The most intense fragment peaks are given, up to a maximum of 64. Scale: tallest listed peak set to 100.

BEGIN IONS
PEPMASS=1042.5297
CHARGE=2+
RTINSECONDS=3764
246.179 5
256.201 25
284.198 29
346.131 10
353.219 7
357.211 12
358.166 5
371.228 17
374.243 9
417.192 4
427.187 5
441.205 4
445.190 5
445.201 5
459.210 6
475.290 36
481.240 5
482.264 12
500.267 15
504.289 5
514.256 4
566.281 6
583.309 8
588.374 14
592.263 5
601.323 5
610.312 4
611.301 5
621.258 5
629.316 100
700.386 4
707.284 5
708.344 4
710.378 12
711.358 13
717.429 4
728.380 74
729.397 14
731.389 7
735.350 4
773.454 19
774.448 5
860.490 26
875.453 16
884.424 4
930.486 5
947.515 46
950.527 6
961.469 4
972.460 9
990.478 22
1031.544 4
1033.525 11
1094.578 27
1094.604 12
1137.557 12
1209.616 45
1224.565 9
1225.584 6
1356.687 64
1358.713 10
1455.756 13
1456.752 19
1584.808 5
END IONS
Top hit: (+57.02)-LLSEEVFDFSSGQITQVK, probability 0.70
Measured neutral mass: 2083.045 Da
Annotation: 246.179 [y2], 374.243 [y3], 475.290 [y4], 588.374 [y5], 773.454 [y7], 860.490 [y8], 947.515 [y9], 1094.578 [y10], 1209.616 [y11], 1356.687 [y12], 1455.756 [y13], 1584.808 [y14], 284.198 [b2], 371.228 [b3], 500.267 [b4], 629.316 [b5], 728.380 [b6], 875.453 [b7], 990.478 [b8], 1137.557 [b9], 1224.565 [b10], 357.211 [y3-NH3], 930.486 [y9-NH3], 353.219 [b3-H2O], 482.264 [b4-H2O], 611.301 [b5-H2O], 710.378 [b6-H2O], 972.460 [b8-H2O], 256.201 [a2], 601.323 [a5], 700.386 [a6], 1033.525 [parent-H2O^2+], 459.210 [internal-LSEE], 1456.752 [y13 M+1]

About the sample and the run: This sample is of Homo sapiens origin. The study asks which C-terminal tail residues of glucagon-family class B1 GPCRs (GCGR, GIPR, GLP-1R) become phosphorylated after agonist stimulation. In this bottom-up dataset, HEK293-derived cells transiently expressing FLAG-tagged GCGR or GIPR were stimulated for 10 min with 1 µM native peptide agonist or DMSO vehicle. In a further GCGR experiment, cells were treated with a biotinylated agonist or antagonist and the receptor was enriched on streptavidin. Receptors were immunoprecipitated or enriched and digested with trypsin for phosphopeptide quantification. Conditions of this sample: strain: FreeStyle 293-F; material: cells; treatment: vehicle (DMSO); time: 10 min. The sample was digested using trypsin.